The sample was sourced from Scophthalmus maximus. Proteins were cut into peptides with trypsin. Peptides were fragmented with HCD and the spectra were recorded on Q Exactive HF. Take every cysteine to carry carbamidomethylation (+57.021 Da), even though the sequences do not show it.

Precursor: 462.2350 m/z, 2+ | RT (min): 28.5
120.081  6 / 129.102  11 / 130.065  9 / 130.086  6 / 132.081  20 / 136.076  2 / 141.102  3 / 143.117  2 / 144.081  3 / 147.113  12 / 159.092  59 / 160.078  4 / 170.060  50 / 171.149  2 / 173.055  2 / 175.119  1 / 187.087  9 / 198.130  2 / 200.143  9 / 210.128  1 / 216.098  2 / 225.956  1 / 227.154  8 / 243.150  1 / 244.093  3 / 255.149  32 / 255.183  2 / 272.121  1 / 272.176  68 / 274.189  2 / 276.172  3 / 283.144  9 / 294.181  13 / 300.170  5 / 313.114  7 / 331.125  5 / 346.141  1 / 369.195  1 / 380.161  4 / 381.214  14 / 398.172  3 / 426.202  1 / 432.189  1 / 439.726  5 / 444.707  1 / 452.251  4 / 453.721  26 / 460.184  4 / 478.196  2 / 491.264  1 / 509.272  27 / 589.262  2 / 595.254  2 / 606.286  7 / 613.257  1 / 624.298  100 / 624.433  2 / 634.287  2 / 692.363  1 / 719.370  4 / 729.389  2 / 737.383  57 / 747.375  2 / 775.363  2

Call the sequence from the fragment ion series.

Converting the precursor at m/z 462.2350 (2+) to neutral mass gives 922.455 Da.

y ladder, starting at 19.018 for water plus a proton, read from the C-terminus:
y1 147.113: +128.095 = K
y2 294.181: +147.068 = F
y3 381.214: +87.033 = S
y4 452.251: +71.037 = A
y5 509.272: +57.021 = G
y6 624.298: +115.026 = D
y7 737.383: +113.085 = L/I
The whole peptide (MH+) lies 186.08 above the last y ion, matching W

WIDGASFK matches; calculated mass 922.455 Da. The masses do not tell L from I, so that choice is not read from the ladders.

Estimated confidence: 99%
What each peak is: y1 +K 147.11; y2 +F 294.18; y3 +S 381.21; y4 +A 452.25; y5 +G 509.27; y6 +D 624.30; y7 +I 737.38; y7++ 369.20; b2 +WI 300.17; y1-H2O 129.10; y1-NH3 130.09; y2-H2O 276.17; y5-H2O 491.26; y6-H2O 606.29; y7-H2O 719.37; a2 272.18; p-NH3++ 453.72; int(DG) 173.06; int(GAS) 216.10; int(DGA) 244.09; int(DGAS) 331.13; imm F 120.08; imm W 159.09